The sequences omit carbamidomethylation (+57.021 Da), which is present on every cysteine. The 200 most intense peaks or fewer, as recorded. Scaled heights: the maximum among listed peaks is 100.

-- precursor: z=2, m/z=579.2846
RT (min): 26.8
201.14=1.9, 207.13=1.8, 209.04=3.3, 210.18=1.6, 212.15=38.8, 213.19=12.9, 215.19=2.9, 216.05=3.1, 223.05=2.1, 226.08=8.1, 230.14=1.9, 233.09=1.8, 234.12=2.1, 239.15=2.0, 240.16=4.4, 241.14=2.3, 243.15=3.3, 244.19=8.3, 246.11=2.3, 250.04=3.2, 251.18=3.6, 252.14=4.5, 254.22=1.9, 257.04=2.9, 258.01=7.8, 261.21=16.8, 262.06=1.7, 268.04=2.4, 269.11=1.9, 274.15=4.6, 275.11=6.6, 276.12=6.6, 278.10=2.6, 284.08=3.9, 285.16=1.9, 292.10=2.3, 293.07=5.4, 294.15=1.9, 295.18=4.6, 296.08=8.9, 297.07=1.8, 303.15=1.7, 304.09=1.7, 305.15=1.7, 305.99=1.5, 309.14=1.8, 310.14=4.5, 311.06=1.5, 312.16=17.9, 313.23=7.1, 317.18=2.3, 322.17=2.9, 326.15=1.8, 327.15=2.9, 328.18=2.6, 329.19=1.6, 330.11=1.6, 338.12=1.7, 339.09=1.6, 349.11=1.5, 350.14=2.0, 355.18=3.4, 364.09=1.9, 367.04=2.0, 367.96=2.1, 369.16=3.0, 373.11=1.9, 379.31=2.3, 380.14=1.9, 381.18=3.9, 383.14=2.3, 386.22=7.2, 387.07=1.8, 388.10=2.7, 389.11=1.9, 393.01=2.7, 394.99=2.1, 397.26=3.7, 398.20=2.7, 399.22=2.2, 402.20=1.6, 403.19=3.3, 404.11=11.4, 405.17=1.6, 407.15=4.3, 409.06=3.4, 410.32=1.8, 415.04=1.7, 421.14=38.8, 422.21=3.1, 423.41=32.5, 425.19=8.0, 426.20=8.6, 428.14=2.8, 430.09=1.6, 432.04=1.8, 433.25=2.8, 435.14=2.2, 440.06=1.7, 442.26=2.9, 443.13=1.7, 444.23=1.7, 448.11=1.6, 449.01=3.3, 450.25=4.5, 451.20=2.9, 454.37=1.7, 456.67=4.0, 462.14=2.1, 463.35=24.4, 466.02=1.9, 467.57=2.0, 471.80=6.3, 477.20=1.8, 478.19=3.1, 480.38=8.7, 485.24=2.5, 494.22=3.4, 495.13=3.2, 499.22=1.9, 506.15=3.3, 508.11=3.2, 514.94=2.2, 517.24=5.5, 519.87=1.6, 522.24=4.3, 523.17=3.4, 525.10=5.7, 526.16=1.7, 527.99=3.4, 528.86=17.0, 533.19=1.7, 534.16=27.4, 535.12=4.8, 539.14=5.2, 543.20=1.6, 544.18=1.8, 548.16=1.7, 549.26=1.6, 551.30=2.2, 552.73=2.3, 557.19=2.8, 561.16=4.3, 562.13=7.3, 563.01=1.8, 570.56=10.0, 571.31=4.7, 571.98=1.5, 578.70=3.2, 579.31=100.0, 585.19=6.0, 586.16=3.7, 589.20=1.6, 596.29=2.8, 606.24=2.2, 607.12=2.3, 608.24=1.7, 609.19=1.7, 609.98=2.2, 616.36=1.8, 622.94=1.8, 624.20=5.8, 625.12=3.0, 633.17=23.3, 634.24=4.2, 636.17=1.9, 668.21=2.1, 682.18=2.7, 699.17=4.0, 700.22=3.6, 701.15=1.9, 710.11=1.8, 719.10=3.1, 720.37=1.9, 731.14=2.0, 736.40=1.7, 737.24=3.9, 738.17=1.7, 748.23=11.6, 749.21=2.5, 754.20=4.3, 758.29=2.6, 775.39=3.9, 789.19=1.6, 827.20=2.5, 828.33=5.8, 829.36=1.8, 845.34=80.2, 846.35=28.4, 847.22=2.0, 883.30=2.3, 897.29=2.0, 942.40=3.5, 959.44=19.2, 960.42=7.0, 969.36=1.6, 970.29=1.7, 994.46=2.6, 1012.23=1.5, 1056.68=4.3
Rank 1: TPNPDVLCNK
Certainty: 0.99
Other contenders: none in contention
Mods: only the fixed ones | Formula: C48H80N14O17S | Calculated mass: 1156.5547 Da | Bonds covered: 8 of 9 | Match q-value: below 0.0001 | Protein: tRNA-specific 2-thiouridylase MnmA (mnmA, O35020) | Location: 97-106 | Taxon: Bacillus subtilis | Order taken from the database: N9-K10
Peaks accounted for:
- y2, 261.21
- y3, 421.14
- y4, 534.16
- y5, 633.17
- y6, 748.23
- y7, 845.34
- y7++, 423.41
- y8, 959.44
- y8++, 480.38
- y9++, 528.86
- b6, 624.20
- y3-NH3, 404.11
- b3-NH3, 296.08
- b6-H2O, 606.24
- y3-NH3 isotope, 405.17
- y3 isotope, 422.21
- y4 isotope, 535.12
- b6 isotope, 625.12
- y5 isotope, 634.24
- y6 isotope, 749.21
- y7 isotope, 846.35
- y8 isotope, 960.42

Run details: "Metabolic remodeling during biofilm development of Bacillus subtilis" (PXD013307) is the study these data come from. The specimen is from Bacillus subtilis subsp. subtilis NCIB 3610 = ATCC 6051 = DSM 10. Recorded for this sample: strain: NCIB 3610; material: pellicle biofilm cells; time: 28 h. Proteins were proteolysed with trypsin. Peptide fragmentation: HCD. Low-resolution MS/MS; allow 0.5 m/z on fragment masses.